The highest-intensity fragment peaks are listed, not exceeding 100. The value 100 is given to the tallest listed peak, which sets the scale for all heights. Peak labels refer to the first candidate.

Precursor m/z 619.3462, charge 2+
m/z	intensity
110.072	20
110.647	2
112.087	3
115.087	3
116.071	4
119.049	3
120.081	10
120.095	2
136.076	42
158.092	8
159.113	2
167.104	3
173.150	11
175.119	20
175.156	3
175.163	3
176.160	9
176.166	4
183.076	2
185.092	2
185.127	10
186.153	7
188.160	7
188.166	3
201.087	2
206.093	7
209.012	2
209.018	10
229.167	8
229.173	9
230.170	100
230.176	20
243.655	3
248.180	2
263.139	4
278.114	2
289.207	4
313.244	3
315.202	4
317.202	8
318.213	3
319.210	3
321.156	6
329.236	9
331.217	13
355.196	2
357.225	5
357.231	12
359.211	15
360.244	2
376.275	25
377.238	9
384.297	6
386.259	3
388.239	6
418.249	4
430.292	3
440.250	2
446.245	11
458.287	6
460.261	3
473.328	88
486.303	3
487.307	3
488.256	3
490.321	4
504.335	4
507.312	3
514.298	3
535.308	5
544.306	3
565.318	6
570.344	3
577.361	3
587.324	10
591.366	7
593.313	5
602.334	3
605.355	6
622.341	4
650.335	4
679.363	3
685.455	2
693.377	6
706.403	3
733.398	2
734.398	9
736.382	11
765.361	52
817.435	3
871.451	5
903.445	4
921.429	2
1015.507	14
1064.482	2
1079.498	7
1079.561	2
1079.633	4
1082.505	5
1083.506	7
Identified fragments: y1 376.275 | y2 473.328 | b1 359.211 | b2 446.245 | b3 593.313 | b4 650.335 | b5 765.361 | y3-H2O 570.344 | a1 331.217 | a2 418.249 | a3 565.318 | a4 622.341 | imm F 120.081 | cleaved tag 230.170
Rank 1: [+229.1629]-ESFGDPK[+229.1629]
Probability correct: 0.95
Modifications: a TMT 6/10/11-plex tag on the N-terminus and a TMT 6/10/11-plex tag on K7; Chemical formula: C50[13C]8H90N10[15N]2O17; Intensity explained: 41%; Protein match: Alpha-1,3-mannosyl-glycoprotein 4-beta-N-acetylglucosaminyltransferase B (MGAT4B, Q9UQ53); Location: 230-236; Observed mass: 1236.678 Da

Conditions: The sample derives from Homo sapiens. Sample conditions: run type: fraction series; material: cells; fraction: 3. Protein cleavage by trypsin. Which instrument and fragmentation? Q Exactive HF and HCD.